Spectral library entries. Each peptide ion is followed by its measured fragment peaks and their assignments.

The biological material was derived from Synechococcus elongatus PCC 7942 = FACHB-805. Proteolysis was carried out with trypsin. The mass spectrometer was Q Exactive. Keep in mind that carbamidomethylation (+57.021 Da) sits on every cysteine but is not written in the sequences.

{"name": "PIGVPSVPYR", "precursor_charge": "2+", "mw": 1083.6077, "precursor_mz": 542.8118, "MZ": [101.071, 102.055, 110.072, 115.087, 120.081, 129.102, 133.061, 136.076, 143.118, 147.113, 155.081, 157.097, 158.092, 167.081, 169.097, 171.112, 173.128, 175.119, 183.076, 183.149, 185.092, 187.107, 190.082, 197.128, 201.123, 203.066, 211.144, 215.139, 218.150, 219.149, 223.108, 227.102, 229.154, 233.128, 243.134, 244.165, 252.170, 261.123, 266.149, 268.165, 278.150, 284.160, 298.140, 300.191, 321.155, 327.130, 329.182, 339.239, 367.125, 367.233, 375.201, 385.135, 418.208, 435.235, 517.277, 534.303, 589.319, 621.336, 700.377, 701.364, 718.387, 817.454, 874.476, 987.560], "rel_int": [4, 4, 5, 2, 16, 11, 4, 9, 2, 6, 5, 2, 3, 5, 4, 3, 3, 16, 3, 100, 5, 6, 2, 3, 5, 2, 33, 6, 5, 4, 3, 3, 18, 7, 8, 3, 2, 6, 6, 69, 3, 3, 4, 3, 4, 4, 3, 25, 2, 6, 4, 4, 25, 11, 2, 3, 4, 5, 3, 4, 84, 2, 42, 8], "assignment": ["", "", "", "", "", "int. GV-CO", "", "immonium Y", "int. IG-CO", "", "", "int. GV", "y(1)-NH3", "int. PS-H2O", "int. SV-H2O", "int. IG", "", "y(1)", "", "a(2)", "int. PS", "int. SV", "", "int. VP", "", "", "b(2)", "", "", "", "", "", "", "int. PY-CO", "", "", "", "int. PY", "int. VPS-H2O", "b(3)", "", "int. VPS", "", "", "y(2)-NH3", "", "", "a(4)", "", "b(4)", "", "", "y(3)-NH3", "y(3)", "y(4)-NH3", "y(4)", "", "y(5)", "y(6)-H2O", "y(6)-NH3", "y(6)", "y(7)", "y(8)", "y(9)"]}
Chance of being right: 0.99

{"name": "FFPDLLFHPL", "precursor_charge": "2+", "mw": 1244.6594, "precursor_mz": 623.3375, "MZ": [103.055, 110.072, 120.081, 136.076, 162.102, 166.061, 183.149, 185.092, 213.087, 227.175, 229.118, 229.154, 235.119, 257.139, 267.149, 268.107, 285.134, 295.144, 298.176, 326.171, 330.192, 342.202, 348.202, 360.155, 366.213, 398.218, 411.260, 439.255, 473.239, 476.267, 476.769, 483.308, 511.303, 513.281, 531.294, 558.328, 586.323, 598.333, 626.323, 626.368, 695.387, 723.381, 739.449, 854.477, 951.529], "rel_int": [3, 17, 100, 3, 2, 1, 1, 7, 18, 1, 1, 24, 4, 4, 26, 2, 7, 2, 1, 14, 2, 3, 6, 1, 7, 6, 3, 6, 2, 2, 2, 2, 3, 2, 1, 4, 4, 2, 3, 2, 8, 10, 3, 4, 4], "assignment": ["", "immonium H", "immonium F", "", "", "", "", "int. PD-CO", "int. PD", "int. LL", "int. DL", "y(2)", "int. HP", "int. FH-CO", "a(2)", "", "int. FH", "b(2)", "", "int. PDL", "", "int. DLL", "y(3)-H2O", "int. FPD", "y(3)", "int. LFH", "", "int. PDLL", "int. FPDL", "y(8)^2", "y(8)^2 iso1", "", "int. LLFH", "y(4)", "", "", "int. PDLLF", "", "", "y(5)", "", "int. PDLLFH", "y(6)", "y(7)", "y(8)"]}
Chance of being right: 0.99